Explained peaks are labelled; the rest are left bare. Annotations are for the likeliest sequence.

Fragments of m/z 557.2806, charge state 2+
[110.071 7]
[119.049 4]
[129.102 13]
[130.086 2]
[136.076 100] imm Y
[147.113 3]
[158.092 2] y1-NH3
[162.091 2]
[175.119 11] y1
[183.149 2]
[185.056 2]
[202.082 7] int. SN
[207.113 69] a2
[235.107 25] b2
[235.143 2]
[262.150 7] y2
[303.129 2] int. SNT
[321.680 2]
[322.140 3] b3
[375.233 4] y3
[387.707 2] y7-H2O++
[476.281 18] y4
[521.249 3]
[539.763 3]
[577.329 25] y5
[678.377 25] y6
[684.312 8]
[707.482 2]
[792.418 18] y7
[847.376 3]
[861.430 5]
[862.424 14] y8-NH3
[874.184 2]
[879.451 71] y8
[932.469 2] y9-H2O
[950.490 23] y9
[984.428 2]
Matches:
1. YASNTTTISR (confident)
Modifications: none
Chemical formula: C46H76N14O18
Error: +0.4 ppm
Intensity explained: 86%
Bonds covered: 9 of 9
Observed mass: 1112.547 Da
Residues whose order the peaks leave open: none

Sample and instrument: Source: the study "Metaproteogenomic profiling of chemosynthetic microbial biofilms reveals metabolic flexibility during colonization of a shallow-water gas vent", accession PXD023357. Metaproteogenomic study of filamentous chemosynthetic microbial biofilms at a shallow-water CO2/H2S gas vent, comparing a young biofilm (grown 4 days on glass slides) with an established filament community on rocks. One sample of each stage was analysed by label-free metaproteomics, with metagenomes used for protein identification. Digestion enzyme: trypsin.